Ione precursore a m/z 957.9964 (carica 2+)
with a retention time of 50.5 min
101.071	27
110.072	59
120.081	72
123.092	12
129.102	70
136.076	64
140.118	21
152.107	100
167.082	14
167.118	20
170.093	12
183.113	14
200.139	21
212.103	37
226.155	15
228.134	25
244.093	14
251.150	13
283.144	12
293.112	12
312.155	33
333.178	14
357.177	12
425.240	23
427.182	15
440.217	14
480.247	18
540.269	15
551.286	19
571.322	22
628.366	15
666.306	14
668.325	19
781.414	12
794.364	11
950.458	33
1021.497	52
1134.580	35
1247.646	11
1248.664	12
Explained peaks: [(333.178, "y3 +ADK"), (480.247, "y4 +F"), (551.286, "y5 +A"), (666.306, "y6 +D"), (794.364, "y7 +Q"), (950.458, "y9 +GV"), (1021.497, "y10 +A"), (1134.580, "y11 +I"), (1247.646, "y12 +L"), (425.240, "b3 +LDK[Crotonyl]"), (540.269, "b4 +D"), (668.325, "b5 +Q"), (781.414, "b6 +L"), (129.102, "y1-H2O"), (228.134, "internal-AGV"), (357.177, "internal-DQL"), (427.182, "internal-DK[Crotonyl]D"), (440.217, "internal-K[Crotonyl]DQ"), (101.071, "imm(Q)"), (120.081, "imm(F)")]
ID: LDK[Crotonyl]DQLIAGVQDAFADK, firm, 99%
Theoretical neutral mass: 1913.9735 Da
Precursor mass error: +2.5 ppm
Organism: Escherichia coli

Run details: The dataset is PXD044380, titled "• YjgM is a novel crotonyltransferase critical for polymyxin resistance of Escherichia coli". Sample: Escherichia coli. Sample details: material: whole-cell protein; genotype: wild type; extract: crotonyl-lysine peptide enrichment. Proteins were subjected to digestion with trypsin. Setup: Q Exactive, HCD.